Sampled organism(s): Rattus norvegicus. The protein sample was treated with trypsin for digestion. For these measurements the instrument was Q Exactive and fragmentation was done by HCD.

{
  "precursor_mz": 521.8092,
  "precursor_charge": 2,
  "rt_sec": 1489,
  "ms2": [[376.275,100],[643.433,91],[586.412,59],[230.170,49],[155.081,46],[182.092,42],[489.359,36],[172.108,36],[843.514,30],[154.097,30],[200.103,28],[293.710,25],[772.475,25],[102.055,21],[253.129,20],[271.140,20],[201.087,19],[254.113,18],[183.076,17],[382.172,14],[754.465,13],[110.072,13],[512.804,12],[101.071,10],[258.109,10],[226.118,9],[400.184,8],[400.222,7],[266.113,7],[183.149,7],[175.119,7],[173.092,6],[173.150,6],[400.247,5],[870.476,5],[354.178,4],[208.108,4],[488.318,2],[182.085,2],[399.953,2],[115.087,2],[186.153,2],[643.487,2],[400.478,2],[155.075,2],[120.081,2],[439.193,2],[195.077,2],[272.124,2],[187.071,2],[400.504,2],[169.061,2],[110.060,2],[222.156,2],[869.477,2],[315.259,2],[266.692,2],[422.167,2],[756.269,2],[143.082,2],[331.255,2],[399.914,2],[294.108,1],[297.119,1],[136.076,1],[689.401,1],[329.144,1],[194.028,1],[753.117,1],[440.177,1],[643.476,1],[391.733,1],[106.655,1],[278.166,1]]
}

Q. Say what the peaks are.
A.
y1 +K[+229.1629] 376.275
y2 +L 489.359
y3 +P 586.412
y4 +G 643.433
y5 +E 772.475
y6 +A 843.514
b2 +QA 200.103
b3 +A 271.140
b4 +E 400.184
y5-H2O 754.465
b2-H2O 182.092
b2-NH3 183.076
b3-H2O 253.129
b3-NH3 254.113
b4-H2O 382.172
b5-H2O 439.193
b5-NH3 440.177
a1 101.071
a2 172.108
prec-H2O 2+ 512.804
internal AA-CO 115.087
internal AA 143.082
internal GP 155.081
internal EG-H2O 169.061
internal AE-CO 173.092
internal EG 187.071
internal AE 201.087
internal AEG 258.109
internal AAE 272.124
internal AAEG 329.144
immonium E 102.055
cleaved tag 230.170

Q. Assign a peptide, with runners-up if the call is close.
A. QAAEGPLK[+229.1629], 99%

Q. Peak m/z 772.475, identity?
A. The identity of the m/z 772.475 peak is y5: the last 5 residues (EGPLK), charge 1+.